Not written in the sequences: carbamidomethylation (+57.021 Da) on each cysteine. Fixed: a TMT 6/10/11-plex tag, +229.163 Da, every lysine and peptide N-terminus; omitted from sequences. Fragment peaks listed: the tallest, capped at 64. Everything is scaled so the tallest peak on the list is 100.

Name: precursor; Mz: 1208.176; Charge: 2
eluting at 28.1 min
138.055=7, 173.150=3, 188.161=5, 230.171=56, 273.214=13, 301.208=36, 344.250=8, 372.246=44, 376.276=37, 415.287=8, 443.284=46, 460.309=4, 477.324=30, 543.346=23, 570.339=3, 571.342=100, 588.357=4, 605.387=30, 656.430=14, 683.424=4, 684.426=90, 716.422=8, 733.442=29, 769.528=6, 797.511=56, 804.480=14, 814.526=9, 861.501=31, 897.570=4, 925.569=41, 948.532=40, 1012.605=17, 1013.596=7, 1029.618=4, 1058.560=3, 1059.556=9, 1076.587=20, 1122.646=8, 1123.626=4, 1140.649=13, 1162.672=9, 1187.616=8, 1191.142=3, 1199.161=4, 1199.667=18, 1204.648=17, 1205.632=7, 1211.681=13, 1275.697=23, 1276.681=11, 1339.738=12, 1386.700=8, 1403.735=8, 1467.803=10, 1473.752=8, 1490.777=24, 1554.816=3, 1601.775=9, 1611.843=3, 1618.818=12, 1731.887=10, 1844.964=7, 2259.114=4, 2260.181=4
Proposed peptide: AAAQLLQSQAQQSGAQQTK (99%)
Calculated mass: 2414.3283 Da
Share of listed intensity explained: 89%
Bonds covered: 18 of 18
Protein: Septin-11 (SEPTIN11, Q9NVA2)
Position in protein: 400-418
Species: Homo sapiens
Order not fixed by the main ion series: none
Ions assigned: cleaved tag 230.171, a1 273.214, b1 301.208, a2 344.250, b2 372.246, y1 376.276, a3 415.287, b3 443.284, y2 477.324, a4 543.346, b4 571.342, y3-NH3 588.357, y3 605.387, a5 656.430, b5 684.426, y4-NH3 716.422, y4 733.442, b6 797.511, y5 804.480, y6 861.501, a7 897.570, b7 925.569, y7 948.532, b8 1012.605, y8-NH3 1059.556, y8 1076.587, b9-H2O 1122.646, b9-NH3 1123.626, b9 1140.649, y9-NH3 1187.616, parent-H2O++ 1199.161, parent-NH3++ 1199.667, y9 1204.648, b10 1211.681, y10 1275.697, b11 1339.738, y11-NH3 1386.700, y11 1403.735, b12 1467.803, y12-NH3 1473.752, y12 1490.777, b14 1611.843, y13 1618.818

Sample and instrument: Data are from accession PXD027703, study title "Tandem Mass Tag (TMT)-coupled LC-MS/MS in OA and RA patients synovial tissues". Sample from Homo sapiens. Experimental condition: run type: fraction series; material: synovial tissue; mixed groups: rheumatoid arthritis pools and osteoarthritis pools; extract: high pH reversed-phase peptide fraction. Digested with trypsin. Which instrument and fragmentation? Q Exactive and HCD.